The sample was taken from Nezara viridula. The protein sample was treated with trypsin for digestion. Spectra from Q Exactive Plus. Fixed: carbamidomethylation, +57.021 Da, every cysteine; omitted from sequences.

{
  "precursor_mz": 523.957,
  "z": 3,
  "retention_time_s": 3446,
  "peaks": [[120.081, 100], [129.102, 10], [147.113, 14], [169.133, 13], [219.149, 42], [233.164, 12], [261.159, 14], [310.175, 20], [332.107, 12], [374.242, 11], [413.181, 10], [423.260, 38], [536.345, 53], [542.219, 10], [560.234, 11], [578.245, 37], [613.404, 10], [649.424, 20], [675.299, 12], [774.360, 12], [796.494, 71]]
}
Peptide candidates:
1) FVESDPVFLILYK (99%)
Bonds covered: 8 of 12; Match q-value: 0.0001; Source protein: Eukaryotic translation initiation factor 3 subunit L (NEZAVI_LOCUS8420, A0A9P0HB90); Residues: 90-102; Species: Nezara viridula; Observed mass: 1568.849 Da; Residues the ladder does not order: F1-D5
Peak identities: 120.081 (F immonium); 129.102 (y1-H2O); 147.113 (y1); 219.149 (a2); 233.164 (int. FL-CO); 261.159 (int. FL); 310.175 (y2); 332.107 (int. ESD); 374.242 (int. FLI); 423.260 (y3); 536.345 (y4); 560.234 (b5-H2O); 578.245 (b5); 649.424 (y5); 675.299 (b6); 774.360 (b7); 796.494 (y6)